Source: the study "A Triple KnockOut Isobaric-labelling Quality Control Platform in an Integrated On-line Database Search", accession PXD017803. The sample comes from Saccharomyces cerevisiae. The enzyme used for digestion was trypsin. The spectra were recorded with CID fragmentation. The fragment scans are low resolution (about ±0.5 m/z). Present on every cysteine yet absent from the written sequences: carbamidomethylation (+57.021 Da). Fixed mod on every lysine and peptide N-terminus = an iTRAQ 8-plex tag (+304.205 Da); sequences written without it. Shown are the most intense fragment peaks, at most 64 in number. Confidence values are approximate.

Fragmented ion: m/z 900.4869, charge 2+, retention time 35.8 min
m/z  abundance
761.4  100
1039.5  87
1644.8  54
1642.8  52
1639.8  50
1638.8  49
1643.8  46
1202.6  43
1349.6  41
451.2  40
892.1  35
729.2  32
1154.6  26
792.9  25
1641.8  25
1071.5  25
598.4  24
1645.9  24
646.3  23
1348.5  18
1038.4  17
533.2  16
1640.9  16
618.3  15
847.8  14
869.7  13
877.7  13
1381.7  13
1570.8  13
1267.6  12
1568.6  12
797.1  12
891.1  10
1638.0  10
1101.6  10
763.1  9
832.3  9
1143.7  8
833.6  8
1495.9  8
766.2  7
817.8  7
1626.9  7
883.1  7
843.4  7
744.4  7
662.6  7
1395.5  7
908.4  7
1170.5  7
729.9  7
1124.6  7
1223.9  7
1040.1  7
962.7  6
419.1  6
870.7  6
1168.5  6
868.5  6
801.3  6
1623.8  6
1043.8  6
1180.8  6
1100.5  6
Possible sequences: {"NNLDFYMFK": "confident"}
PTMs: only the fixed ones
Elemental formula: C70[13C]14H126N18[15N]2O21S
Theoretical neutral mass: 1798.9538 Da
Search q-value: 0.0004
Protein match: Fumarate reductase 1 (FRD1, P32614)
Residues: 326-334
Species: Saccharomyces cerevisiae
Measured neutral mass: 1798.959 Da
Residues whose order the peaks leave open: none
Explained peaks: b4 (761.4), y5 (1039.5), b7 (1202.6), b8 (1349.6), y1 (451.2), y3 (729.2), y6 (1154.6), b6 (1071.5), y2 (598.4), b3 (646.3), b2 (533.2), a3 (618.3), y8 (1381.7), y7 (1267.6), b4-NH3 (744.4), b5 (908.4), b1 (419.1)